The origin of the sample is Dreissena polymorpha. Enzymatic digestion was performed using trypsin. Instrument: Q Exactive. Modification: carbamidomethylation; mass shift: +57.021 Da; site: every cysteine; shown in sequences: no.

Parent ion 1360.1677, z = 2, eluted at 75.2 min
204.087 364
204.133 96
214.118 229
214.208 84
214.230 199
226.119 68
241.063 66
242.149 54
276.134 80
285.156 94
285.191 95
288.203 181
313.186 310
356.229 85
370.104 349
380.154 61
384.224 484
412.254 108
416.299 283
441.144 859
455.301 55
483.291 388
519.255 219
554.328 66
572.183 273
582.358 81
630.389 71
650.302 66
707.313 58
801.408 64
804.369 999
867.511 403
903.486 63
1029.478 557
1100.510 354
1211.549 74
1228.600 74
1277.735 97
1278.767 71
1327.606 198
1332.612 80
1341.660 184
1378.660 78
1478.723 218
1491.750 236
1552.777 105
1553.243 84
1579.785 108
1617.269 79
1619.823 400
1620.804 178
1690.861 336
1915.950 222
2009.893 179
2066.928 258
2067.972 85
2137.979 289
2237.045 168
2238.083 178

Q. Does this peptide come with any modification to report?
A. None to report.

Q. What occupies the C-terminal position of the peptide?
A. Lysine (K)

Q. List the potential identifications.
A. AAAVAVVAGDEWTHLQAPQPGMWEGK
Certainty: 0.99
Other candidates: none found

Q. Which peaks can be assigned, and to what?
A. 204.133 [y2] | 214.118 [b3] | 226.119 [internal PQ] | 242.149 [internal LQ] | 285.191 [a4] | 313.186 [b4] | 356.229 [a5] | 384.224 [b5] | 483.291 [b6] | 519.255 [y4] | 582.358 [b7] | 650.302 [y5] | 707.313 [y6] | 801.408 [b16-18^2] | 804.369 [y7] | 1029.478 [y9] | 1100.510 [y10] | 1211.549 [y11-17] | 1228.600 [y11] | 1341.660 [y12] | 1378.660 [b14] | 1478.723 [y13] | 1491.750 [b15] | 1579.785 [y14] | 1619.823 [b16] | 1690.861 [b17] | 1915.950 [b19] | 2009.893 [y17] | 2066.928 [y18] | 2137.979 [y19] | 2237.045 [y20]

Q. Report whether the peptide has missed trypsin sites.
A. No site was missed.